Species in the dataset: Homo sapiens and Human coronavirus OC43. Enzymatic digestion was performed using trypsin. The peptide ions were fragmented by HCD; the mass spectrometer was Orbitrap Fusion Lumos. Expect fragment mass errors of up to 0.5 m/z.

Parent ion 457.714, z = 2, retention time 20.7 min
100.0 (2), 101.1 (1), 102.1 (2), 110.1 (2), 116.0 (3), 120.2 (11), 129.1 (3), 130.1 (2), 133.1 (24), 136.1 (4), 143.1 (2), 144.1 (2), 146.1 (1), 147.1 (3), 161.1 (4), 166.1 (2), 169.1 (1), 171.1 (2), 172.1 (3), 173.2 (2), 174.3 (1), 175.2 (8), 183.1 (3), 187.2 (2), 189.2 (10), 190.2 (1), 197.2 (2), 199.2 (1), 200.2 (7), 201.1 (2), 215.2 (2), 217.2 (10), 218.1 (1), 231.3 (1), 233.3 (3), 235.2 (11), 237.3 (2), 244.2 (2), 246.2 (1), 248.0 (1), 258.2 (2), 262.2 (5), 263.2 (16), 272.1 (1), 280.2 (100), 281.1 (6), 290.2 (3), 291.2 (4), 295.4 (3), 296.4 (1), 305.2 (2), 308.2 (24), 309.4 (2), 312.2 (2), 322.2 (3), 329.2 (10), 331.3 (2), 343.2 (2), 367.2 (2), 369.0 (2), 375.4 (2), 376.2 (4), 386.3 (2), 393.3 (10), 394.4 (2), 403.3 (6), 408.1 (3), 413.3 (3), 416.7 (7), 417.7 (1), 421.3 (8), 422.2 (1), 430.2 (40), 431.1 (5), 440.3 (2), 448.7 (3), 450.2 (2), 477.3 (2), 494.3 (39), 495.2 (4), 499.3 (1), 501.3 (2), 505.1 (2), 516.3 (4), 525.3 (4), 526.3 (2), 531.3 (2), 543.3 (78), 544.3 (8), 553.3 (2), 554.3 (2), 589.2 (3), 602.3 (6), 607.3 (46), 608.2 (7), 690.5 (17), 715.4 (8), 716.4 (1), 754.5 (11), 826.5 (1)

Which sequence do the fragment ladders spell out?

The neutral mass is 913.413 Da for the 2+ precursor at m/z 457.714.

Beginning at water plus a proton (19.018), read the y ions from the C-terminus:
y1 175.2: +156.2 = R
y2 322.2: +147.0 = a gap consistent with F, or M(+15.99)
y4 494.3: +172.1 = a gap that may be A + T, or D + G (this step gives no order)
y5 607.3: +113.0 = L/I
y6 754.5: +147.2 = F
MH+ minus the last y ion: 159.9 = C(+57.02)

Take a proton (1.007) as the start and read the b series from the N-terminus:
b2 308.2: +307.2 = a gap that may be C(+57.02) + F, or C(+57.02) + M(+15.99) (this step gives no order)
b3 421.3: +113.1 = L/I

What the steps support is C(+57.02)FL(172.1 Da)(147.0 Da)R; they leave the rest open. Any L could be I.

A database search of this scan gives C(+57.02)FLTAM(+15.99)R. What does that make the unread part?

The gap of 172.1 is TA, calculated 172.085.
The gap of 147.0 is M(+15.99), calculated 147.035.
Its calculated mass is 913.415 Da, and the precursor gives 913.413.

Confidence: confident
Ion assignments:
- Imm-F, 120.2
- a1, 133.1
- y1, 175.2
- a2, 280.2
- b2-H2O, 290.2
- b2, 308.2
- y2, 322.2
- y3 or a3, 393.3
- b3-H2O, 403.3
- b3, 421.3
- b3 13C, 422.2
- y4, 494.3
- y4 13C, 495.2
- y5, 607.3
- y5 13C, 608.2
- y6, 754.5